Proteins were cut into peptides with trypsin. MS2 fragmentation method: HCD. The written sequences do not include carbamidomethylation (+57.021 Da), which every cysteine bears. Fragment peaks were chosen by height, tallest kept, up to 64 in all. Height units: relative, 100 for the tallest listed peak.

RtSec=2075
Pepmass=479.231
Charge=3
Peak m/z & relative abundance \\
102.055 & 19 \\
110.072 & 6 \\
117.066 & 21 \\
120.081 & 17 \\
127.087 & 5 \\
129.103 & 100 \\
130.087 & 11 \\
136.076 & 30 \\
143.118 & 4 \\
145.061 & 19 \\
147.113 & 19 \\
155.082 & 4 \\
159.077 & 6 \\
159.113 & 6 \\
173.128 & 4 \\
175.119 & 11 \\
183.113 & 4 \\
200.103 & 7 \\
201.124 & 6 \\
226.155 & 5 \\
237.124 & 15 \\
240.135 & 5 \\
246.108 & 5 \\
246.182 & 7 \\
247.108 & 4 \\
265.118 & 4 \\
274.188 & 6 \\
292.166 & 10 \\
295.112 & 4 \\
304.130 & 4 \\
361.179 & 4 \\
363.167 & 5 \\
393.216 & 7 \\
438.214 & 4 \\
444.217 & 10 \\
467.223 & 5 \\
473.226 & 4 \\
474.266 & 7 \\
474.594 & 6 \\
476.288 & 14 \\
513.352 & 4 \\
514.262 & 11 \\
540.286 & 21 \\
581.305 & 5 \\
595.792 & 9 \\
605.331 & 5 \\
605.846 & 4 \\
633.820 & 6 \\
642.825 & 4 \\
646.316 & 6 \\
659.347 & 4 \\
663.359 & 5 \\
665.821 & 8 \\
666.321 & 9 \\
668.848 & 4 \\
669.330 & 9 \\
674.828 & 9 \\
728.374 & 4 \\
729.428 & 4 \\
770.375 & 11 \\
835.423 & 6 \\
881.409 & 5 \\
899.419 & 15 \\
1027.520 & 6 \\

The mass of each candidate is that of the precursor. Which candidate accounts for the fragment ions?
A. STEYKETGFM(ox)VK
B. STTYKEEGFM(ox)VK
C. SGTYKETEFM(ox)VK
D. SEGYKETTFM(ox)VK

SGTYKETEFM(ox)VK, option C.

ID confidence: 99%
Matched peaks: 147.113 -> y1, 246.182 -> y2, 393.216 -> y3, 540.286 -> y4, 669.330 -> y5, 770.375 -> y6, 899.419 -> y7, 1027.520 -> y8, 514.262 -> y8++, 595.792 -> y9++, 646.316 -> y10++, 674.828 -> y11++, 145.061 -> b2, 246.108 -> b3, 129.103 -> y1-H2O, 130.087 -> y1-NH3, 476.288 -> y4-CH4SO, 605.331 -> y5-CH4SO, 835.423 -> y7-CH4SO, 881.409 -> y7-H2O, 642.825 -> y11-CH4SO++, 665.821 -> y11-H2O++, 117.066 -> a2, 473.226 -> precursor-H2O+++, 159.077 -> int GT, 237.124 -> int TY-CO, 247.108 -> int TY-H2O, 265.118 -> int TY, 292.166 -> int YK, 295.112 -> int FM(ox), 102.055 -> Imm-E, 120.081 -> Imm-F, 136.076 -> Imm-Y, 666.321 -> y11-H2O++ 13C